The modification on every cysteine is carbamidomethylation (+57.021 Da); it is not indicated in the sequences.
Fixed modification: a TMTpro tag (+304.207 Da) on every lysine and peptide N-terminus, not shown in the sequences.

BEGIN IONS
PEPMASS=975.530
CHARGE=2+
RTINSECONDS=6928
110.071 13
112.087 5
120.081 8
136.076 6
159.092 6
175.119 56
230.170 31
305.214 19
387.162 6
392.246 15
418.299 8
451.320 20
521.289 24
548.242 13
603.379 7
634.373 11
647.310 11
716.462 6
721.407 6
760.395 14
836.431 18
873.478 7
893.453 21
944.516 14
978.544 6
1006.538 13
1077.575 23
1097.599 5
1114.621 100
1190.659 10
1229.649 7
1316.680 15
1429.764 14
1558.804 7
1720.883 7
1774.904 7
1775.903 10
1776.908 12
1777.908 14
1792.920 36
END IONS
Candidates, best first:
1. SELSDGIAILVGSNDR (99%)
PTMs: only the fixed ones
Formula: C76[13C]7H141N21[15N]2O30
Monoisotopic mass: 1949.0390 Da
Share of listed intensity explained: 70%
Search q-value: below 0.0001
Observed mass: 1949.045 Da
Order not fixed by the main ion series: G12-D15
Annotation: y11 (1114.621), y1 (175.119), b2 (521.289), b8 (1077.575), b6 (893.453), tag ion (305.214), b5 (836.431), b1 (392.246), y13 (1316.680), y9 (944.516), y7 (760.395), y14 (1429.764), y5 (548.242), b7 (1006.538), b3 (634.373), y6 (647.310), b9 (1190.659), y12 (1229.649), y8 (873.478), y15 (1558.804), a7 (978.544), y3-NH3 (387.162), b4 (721.407), Imm-R-NH3 (112.087), y11-NH3 (1097.599)

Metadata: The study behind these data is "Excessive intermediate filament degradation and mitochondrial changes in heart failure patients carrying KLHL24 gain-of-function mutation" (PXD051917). The origin of the sample is Homo sapiens. Cleaved with trypsin. Mass spectrometer: Orbitrap Exploris 480. Fragmentation method: HCD.